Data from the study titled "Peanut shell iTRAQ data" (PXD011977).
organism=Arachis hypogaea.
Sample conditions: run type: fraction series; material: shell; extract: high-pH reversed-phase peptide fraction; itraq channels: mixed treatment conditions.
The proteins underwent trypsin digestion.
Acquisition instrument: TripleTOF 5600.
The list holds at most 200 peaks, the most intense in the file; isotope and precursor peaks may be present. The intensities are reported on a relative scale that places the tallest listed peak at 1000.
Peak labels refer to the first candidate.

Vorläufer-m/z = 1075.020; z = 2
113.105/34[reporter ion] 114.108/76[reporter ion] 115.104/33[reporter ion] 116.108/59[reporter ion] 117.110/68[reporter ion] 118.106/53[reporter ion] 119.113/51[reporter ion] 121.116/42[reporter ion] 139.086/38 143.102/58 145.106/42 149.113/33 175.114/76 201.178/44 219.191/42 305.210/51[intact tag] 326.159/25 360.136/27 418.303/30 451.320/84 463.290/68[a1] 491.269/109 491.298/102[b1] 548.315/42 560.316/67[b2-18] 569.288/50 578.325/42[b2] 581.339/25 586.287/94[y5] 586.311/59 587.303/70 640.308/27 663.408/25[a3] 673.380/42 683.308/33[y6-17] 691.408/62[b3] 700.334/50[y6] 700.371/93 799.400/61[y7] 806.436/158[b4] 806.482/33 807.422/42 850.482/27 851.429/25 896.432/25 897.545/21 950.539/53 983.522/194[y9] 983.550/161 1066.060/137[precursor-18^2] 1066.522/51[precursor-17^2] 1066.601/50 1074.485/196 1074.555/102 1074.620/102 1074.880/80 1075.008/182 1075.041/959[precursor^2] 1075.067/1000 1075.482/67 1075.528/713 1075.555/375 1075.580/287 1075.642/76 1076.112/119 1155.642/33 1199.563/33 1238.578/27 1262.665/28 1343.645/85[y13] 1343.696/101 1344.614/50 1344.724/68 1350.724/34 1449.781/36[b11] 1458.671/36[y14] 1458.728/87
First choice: (+304.21)-WSIDGSTDAIVNPANER
Assignment confidence: secure, 99%
Other possibilities: none close
Modifications: an iTRAQ 8-plex tag on the N-terminus
Formula: C85[13C]7H145N26[15N]O32
Explained intensity: 34%
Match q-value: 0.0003
Order not fixed by the main ion series: G5-D8, A9-I10, P13-R17